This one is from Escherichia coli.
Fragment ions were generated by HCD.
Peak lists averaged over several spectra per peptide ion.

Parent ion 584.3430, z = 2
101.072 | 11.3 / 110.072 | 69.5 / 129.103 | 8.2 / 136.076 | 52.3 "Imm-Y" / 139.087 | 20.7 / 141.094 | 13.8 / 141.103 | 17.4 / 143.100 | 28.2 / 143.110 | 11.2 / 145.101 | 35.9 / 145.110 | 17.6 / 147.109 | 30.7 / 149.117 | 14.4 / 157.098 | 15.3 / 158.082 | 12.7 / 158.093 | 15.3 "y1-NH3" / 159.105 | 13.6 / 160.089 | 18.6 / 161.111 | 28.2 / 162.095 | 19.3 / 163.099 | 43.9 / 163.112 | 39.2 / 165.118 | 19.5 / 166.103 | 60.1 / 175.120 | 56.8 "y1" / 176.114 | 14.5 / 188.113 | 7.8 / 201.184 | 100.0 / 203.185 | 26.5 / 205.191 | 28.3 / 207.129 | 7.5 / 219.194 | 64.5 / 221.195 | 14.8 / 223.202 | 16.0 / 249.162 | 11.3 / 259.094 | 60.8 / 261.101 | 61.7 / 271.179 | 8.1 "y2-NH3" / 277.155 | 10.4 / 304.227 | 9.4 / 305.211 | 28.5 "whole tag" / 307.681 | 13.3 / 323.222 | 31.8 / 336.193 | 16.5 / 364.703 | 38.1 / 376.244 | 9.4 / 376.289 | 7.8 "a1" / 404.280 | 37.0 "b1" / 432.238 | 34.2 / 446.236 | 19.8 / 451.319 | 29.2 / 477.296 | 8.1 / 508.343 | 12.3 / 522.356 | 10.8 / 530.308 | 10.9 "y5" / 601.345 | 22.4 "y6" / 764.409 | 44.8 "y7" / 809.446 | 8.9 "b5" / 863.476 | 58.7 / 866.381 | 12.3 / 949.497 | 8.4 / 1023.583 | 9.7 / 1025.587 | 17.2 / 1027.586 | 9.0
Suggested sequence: (itraq8)-VYAGNALR 99%
Mods: an iTRAQ 8-plex tag on the N-terminus | Chemical formula: C45[13C]7H86N15[15N]O14 | Intensity explained: 18% | Cleavages seen: 5 of 7 | Source protein: Murein hydrolase activator NlpD (nlpD, P0ADA3) | Order not fixed by the main ion series: G4-N5, A6-L7